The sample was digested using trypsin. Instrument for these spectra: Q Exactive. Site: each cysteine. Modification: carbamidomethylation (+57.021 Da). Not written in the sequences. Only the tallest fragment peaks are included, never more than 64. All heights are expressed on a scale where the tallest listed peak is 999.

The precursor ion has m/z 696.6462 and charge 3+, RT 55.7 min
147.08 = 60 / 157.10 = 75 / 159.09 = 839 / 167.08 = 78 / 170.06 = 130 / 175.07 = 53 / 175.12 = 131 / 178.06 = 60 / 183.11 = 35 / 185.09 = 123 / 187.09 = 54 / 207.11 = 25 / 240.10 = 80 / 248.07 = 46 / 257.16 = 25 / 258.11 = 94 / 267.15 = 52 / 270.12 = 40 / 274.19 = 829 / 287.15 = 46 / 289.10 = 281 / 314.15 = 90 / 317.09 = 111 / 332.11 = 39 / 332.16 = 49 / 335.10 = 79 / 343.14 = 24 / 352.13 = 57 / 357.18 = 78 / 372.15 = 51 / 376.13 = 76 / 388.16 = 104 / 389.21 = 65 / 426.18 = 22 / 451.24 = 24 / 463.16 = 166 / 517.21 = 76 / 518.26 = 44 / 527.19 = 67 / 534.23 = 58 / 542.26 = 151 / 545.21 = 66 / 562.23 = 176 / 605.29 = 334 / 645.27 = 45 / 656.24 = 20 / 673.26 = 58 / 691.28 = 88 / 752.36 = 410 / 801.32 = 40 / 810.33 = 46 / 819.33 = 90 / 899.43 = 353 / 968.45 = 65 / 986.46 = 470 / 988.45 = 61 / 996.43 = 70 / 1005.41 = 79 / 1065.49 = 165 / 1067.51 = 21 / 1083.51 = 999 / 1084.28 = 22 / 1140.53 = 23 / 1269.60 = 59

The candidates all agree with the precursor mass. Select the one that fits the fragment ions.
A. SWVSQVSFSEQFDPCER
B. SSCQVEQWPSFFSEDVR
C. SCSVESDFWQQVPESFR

B. Matching the b and y ions to the spectrum gives 1 for A, 18 for B and 3 for C.

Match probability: 0.99
Peak assignments: [(147.08, "a2"), (157.10, "int PS-CO"), (159.09, "imm W"), (167.08, "int PS-H2O"), (175.07, "b2"), (175.12, "y1"), (185.09, "int PS"), (240.10, "int EQ-H2O"), (248.07, "int SC"), (257.16, "y2-NH3"), (258.11, "int EQ"), (274.19, "y2"), (289.10, "int CQ"), (314.15, "int PSF-H2O"), (317.09, "b3-H2O"), (332.11, "int SED"), (332.16, "int PSF"), (335.10, "b3"), (357.18, "int QVE"), (376.13, "int SCQ"), (388.16, "int CQV"), (389.21, "y3"), (463.16, "b4"), (517.21, "int CQVE"), (518.26, "y4"), (534.23, "a5"), (542.26, "y9²⁺"), (545.21, "b5-NH3"), (562.23, "b5"), (605.29, "y5"), (673.26, "b6-H2O"), (691.28, "b6"), (752.36, "y6"), (801.32, "b7-H2O"), (819.33, "b7"), (899.43, "y7"), (968.45, "y8-H2O"), (986.46, "y8"), (1005.41, "b8"), (1065.49, "y9-H2O"), (1083.51, "y9"), (1269.60, "y10")]